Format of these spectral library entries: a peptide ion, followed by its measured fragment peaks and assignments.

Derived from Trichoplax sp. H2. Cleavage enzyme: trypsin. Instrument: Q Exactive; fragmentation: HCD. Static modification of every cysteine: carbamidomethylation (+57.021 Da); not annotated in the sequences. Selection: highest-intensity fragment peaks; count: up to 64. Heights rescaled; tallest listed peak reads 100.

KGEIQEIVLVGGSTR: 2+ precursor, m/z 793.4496
120.08/11.71% | 124.47/8.43% | 129.08/7.04% | 129.10/100.00%
136.08/8.49% | 147.11/12.16% | 169.10/14.73% b2-NH3 | 173.58/7.90%
175.12/44.63% y1 | 182.35/6.94% | 183.11/10.27% | 186.12/16.27% b2
195.11/9.31% | 197.17/9.38% | 201.12/9.14% | 221.13/7.71%
227.18/10.18% | 228.13/10.83% | 234.38/7.88% | 260.11/9.60%
276.17/9.85% y2 | 297.16/49.51% b3-H2O | 314.14/7.46% | 315.17/37.76% b3
330.15/9.16% | 345.78/8.40% | 400.25/29.82% a4 | 411.22/12.77% b4-NH3
420.22/12.05% y4 | 426.20/15.09% | 428.25/43.69% b4 | 477.24/93.00% y5
556.30/7.97% | 576.31/45.80% y6 | 685.36/13.92% b6 | 686.35/9.76%
689.39/76.14% y7 | 784.94/42.51% precursor-NH3^2 | 788.46/80.58% y8 | 798.44/17.93% b7
881.48/10.23% | 897.50/10.92% b8 | 901.55/69.90% y9 | 1030.59/50.69% y10
1109.64/12.53% | 1158.65/70.63% y11 | 1271.73/37.73% y12 | 1457.79/19.83% y14
1458.81/35.14%
Probability: 99%

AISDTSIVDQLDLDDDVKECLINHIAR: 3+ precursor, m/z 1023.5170
246.15/9.78% y2 | 254.15/61.34% b3-H2O | 272.16/30.85% b3 | 286.10/21.87% int(SDT-H2O)
303.20/19.86% | 304.11/24.61% int(SDT) | 343.23/29.89% | 355.12/10.31%
359.17/15.42% | 371.23/20.19% | 373.13/21.18% | 375.15/5.87%
387.18/10.95% b4 | 402.27/15.50% | 458.24/11.80% | 486.22/15.14%
488.23/15.30% b5 | 496.30/12.56% y4 | 539.24/10.94% | 557.25/27.85% b6-H2O
575.27/20.09% b6 | 610.34/21.14% y5 | 670.34/21.29% b7-H2O | 723.42/11.87% y6
743.43/13.63% | 754.46/16.32% | 791.90/9.51% y13^2 | 792.40/13.88% y13^2 isotope
849.91/9.77% | 872.48/24.79% | 899.48/11.11% | 905.95/19.57% y15^2
921.99/11.10% | 963.47/30.57% y16^2 | 996.53/23.15% y8 | 997.53/10.07%
1003.51/38.46% | 1014.99/9.31% | 1020.01/16.18% y17^2 | 1075.53/29.07% y18-NH3^2
1084.04/25.11% y18^2 | 1102.59/20.29% | 1125.57/20.59% y9 | 1133.04/13.33% y19-NH3^2
1141.55/65.07% y19^2 | 1183.09/9.90% | 1191.09/100.00% y20^2 | 1247.63/37.39% y21^2
1253.67/14.21% y10 | 1260.64/10.84% | 1262.64/6.12% | 1268.14/19.91%
1291.15/30.38% y22^2 | 1341.68/23.06% y23^2 | 1349.68/24.64% | 1352.74/11.61% y11
1399.18/20.04% y24^2 | 1442.70/36.42% y25^2 | 1467.75/12.14% y12 | 1477.73/10.22%
1582.80/11.31% y13 | 1669.86/15.81% | 1697.82/10.13% y14 | 1810.88/9.26% y15
Probability: 90%

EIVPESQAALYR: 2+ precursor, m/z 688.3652
96.76/9.55% | 101.07/16.21% Q immonium | 102.06/3.65% a1 | 110.07/3.77%
114.95/3.44% | 119.08/3.59% | 120.08/4.49% | 129.10/17.91%
130.09/4.48% | 136.08/21.28% Y immonium | 147.11/10.50% | 155.08/4.15%
157.13/15.97% int(AL-CO) | 173.13/12.34% | 175.12/20.45% y1 | 185.13/3.49% int(AL)
186.09/4.51% | 197.13/14.50% int(VP) | 199.11/16.59% int(PE-CO) | 199.18/4.61%
200.14/9.80% | 201.12/15.20% | 215.14/78.47% a2 | 225.12/17.77% b2-H2O
227.10/22.42% int(PE) | 229.12/8.83% | 234.14/4.58% | 243.13/73.63% b2
243.16/3.63% | 260.20/10.06% | 261.97/4.24% | 298.14/5.03%
314.13/8.58% int(PES) | 316.11/8.47% | 316.15/9.40% | 324.19/4.47% b3-H2O
338.18/4.00% y2 | 342.20/9.23% b3 | 365.18/9.78% | 429.20/9.19%
446.68/4.50% | 508.76/4.26% y9-H2O^2 | 517.77/68.70% y9^2 | 522.30/4.95% y4
532.27/3.60% | 542.28/3.71% | 567.30/3.77% y10^2 | 587.30/4.84%
593.34/9.63% y5 | 670.38/8.07% | 697.27/4.23% | 721.36/4.28%
732.38/4.76% | 768.32/8.15% | 808.43/24.38% y7 | 809.41/4.83%
819.42/15.31% | 867.38/8.89% | 937.47/8.73% y8 | 947.47/10.14%
1034.52/100.00% y9 | 1063.54/9.53% | 1098.51/11.03% | 1133.58/8.49%
Probability: 99%